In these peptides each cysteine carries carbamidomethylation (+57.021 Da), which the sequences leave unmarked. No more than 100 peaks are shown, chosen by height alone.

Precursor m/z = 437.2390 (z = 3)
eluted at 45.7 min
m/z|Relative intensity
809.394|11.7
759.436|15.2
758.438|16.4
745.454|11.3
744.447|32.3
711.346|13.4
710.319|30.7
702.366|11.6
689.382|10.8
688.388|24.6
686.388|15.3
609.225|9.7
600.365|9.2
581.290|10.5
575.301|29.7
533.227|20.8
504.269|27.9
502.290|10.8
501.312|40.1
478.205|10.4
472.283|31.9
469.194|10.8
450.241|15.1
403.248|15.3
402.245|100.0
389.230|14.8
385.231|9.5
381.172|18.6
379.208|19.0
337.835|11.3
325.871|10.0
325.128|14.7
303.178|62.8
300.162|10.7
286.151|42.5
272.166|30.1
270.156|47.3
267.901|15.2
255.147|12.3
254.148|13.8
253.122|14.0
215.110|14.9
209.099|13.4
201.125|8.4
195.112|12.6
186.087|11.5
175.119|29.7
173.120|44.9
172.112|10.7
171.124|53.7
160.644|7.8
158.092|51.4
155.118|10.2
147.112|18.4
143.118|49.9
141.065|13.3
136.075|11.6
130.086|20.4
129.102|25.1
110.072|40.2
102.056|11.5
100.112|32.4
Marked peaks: 402.25 [y4+], 303.18 [y3+], 158.09 [y1-NH3+], 286.15 [y3-NH3+], 110.07 [imm H], 501.31 [y5+], 710.32 [b6+], 175.12 [y1+], 504.27 [b9++], 379.21 [b3+], 403.25 [y4+ isotope], 450.24 [b4+], 215.11 [y2-NH3+], 809.39 [b7+], 581.29 [b5+]
Peptide call: IQHAMEVVVAGR
Estimated confidence: secure, 99%
Elemental formula: C56H96N18O16S; Theoretical neutral mass: 1308.6972 Da; Precursor mass error: -1.6 ppm; Explained intensity: 37%; Protein match: ABC transporter, ATP-binding/permease protein (SP_2073, A0A0H2US37); Species: Streptococcus pneumoniae; Precursor neutral mass: 1308.695 Da

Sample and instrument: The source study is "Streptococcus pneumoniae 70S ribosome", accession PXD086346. Biological source: Streptococcus pneumoniae TIGR4. Sample conditions: strain: TIGR4; material: purified 70S ribosome; genotype: wild type; extract: in-gel trypsin digest, three gel slices. Proteolytic enzyme: trypsin. The data come from Q Exactive HF.